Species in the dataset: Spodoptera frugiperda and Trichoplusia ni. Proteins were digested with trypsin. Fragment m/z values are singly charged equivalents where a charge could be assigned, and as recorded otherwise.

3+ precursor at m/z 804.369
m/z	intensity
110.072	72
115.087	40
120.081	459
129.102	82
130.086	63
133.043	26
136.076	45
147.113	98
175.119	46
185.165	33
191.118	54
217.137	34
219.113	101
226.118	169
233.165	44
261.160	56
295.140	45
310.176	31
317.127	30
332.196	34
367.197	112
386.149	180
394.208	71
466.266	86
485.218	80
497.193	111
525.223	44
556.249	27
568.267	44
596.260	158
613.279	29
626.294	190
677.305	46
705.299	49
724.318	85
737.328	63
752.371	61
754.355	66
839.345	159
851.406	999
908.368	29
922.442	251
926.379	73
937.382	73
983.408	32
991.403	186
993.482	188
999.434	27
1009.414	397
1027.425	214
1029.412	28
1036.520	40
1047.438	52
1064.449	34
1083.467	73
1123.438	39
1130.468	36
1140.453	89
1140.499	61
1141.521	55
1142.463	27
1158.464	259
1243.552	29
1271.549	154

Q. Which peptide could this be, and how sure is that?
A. AC[Carbamidomethyl]QHVQDSTMLFAAPQC[Carbamidomethyl]VGYK
Confidence: confident

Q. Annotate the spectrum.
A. 147.113 = y1 +K | 310.176 = y2 +Y | 367.197 = y3 +G | 466.266 = y4 +V | 626.294 = y5 +C[Carbamidomethyl] | 754.355 = y6 +Q | 851.406 = y7 +P | 922.442 = y8 +A | 993.482 = y9 +A | 497.193 = b4 | 596.260 = b5 +V | 724.318 = b6 +Q | 839.345 = b7 +D | 926.379 = b8 +S | 1027.425 = b9 +T | 1158.464 = b10 +M | 1271.549 = b11 +L | 129.102 = y1-18 | 130.086 = y1-17 | 737.328 = y6-17 | 908.368 = b8-18 | 1009.414 = b9-18 | 1140.453 = b10-18 | 568.267 = a5 | 999.434 = a9 | 1130.468 = a10 | 1243.552 = a11 | 191.118 = internal FA-28 | 219.113 = internal FA | 226.118 = internal PQ | 233.165 = internal LF-28 | 261.160 = internal LF | 317.127 = internal C[Carbamidomethyl]VG | 332.196 = internal LFA | 386.149 = internal PQC[Carbamidomethyl] | 485.218 = internal PQC[Carbamidomethyl]V | 525.223 = internal C[Carbamidomethyl]QHV | 705.299 = internal PQC[Carbamidomethyl]VGY | 110.072 = immonium H | 120.081 = immonium F | 133.043 = immonium C(cam) | 136.076 = immonium Y

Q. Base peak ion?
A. For m/z 851.406, the assignment is y7: the last 7 residues (PQCVGYK), charge 1+.